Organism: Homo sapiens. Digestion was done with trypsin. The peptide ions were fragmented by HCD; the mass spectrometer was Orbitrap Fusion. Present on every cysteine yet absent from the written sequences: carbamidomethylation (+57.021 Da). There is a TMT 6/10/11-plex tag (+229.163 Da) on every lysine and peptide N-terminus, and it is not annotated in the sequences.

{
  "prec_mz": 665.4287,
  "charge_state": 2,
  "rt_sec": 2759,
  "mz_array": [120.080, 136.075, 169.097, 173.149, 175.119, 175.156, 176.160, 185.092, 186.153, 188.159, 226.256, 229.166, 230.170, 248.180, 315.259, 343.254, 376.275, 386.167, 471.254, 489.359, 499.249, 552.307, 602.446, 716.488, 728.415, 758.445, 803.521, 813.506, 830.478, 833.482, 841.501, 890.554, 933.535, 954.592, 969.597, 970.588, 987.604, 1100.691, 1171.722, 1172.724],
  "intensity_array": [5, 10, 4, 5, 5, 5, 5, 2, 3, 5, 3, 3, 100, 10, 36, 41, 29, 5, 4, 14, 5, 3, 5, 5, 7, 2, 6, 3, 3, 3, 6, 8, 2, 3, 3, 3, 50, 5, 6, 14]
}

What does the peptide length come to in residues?
The peptide has 8 residues.

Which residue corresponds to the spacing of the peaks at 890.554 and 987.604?
Here the gap is 97.050, a match for proline (P) with its residue mass of 97.053.

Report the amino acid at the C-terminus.
Lysine, symbol K.

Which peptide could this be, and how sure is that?
LPSSNLLK - 0.99

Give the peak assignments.
376.28 y(1), 489.36 y(2), 602.45 y(3), 716.49 y(4), 803.52 y(5), 890.55 y(6), 987.60 y(7), 343.25 b(1), 728.42 b(5), 841.50 b(6), 954.59 b(7), 969.60 y(7)-H2O, 970.59 y(7)-NH3, 315.26 a(1), 813.51 a(6), 185.09 internal PS, 386.17 internal PSSN, 499.25 internal PSSNL, 230.17 cleaved tag

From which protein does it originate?
Starch-binding domain-containing protein 1 (STBD1, O95210), residues 173 to 180.

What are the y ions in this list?
y1, y2, y3, y4, y5, y6 and y7.

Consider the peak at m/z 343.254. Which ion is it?
It is b(1) at m/z 343.254: the first residue (L), charge 1+.

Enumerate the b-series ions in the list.
b1, b5, b6 and b7.